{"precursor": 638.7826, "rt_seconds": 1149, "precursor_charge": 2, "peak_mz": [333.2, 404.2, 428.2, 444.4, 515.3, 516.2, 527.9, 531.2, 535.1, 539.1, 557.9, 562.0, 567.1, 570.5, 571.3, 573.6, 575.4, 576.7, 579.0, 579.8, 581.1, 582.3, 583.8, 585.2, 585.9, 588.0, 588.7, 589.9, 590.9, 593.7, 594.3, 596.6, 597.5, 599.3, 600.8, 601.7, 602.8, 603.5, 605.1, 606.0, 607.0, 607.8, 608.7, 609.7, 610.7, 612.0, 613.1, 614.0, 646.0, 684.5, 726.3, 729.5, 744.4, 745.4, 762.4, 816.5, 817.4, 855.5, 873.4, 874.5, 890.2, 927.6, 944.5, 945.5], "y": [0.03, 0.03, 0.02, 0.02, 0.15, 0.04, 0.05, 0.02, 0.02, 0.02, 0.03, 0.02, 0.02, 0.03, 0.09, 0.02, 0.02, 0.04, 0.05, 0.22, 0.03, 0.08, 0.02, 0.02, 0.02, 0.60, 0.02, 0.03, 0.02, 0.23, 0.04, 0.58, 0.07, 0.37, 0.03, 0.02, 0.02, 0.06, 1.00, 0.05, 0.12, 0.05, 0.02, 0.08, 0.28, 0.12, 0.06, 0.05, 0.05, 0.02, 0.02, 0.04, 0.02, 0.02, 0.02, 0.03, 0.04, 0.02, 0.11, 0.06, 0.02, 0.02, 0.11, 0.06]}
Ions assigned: b3+ = 333.2 | b4+ = 404.2 | y4+ = 428.2 | y5+ = 515.3 | y5+ isotope = 516.2 | b6-NH3+ = 531.2 | y7+ = 729.5 | b8-H2O+ = 744.4 | b8+ = 762.4 | y8+ = 816.5 | y9-H2O+ = 855.5 | y9+ = 873.4 | y9+ isotope = 874.5 | y10+ = 944.5
Proposed sequence: M[Oxidation]GQAGSTISNSHA (99%)
Modifications: oxidation on M1
Chemical formula: C49H81N17O21S
Mass error: -0.6 ppm
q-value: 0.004
Residues the ladder does not order: M1-Q3, T7-I8, N10-A13

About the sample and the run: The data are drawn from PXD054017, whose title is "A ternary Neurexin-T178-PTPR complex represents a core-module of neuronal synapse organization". The study covers Mus musculus and Rattus norvegicus. Experimental condition: material: brain membrane fraction; treatment: affinity purification with anti-NXPH3; method: Orbitrap Elite, CID top10. The sample was digested using trypsin. Peptides were fragmented with CID. Expect fragment mass errors of up to 0.5 m/z.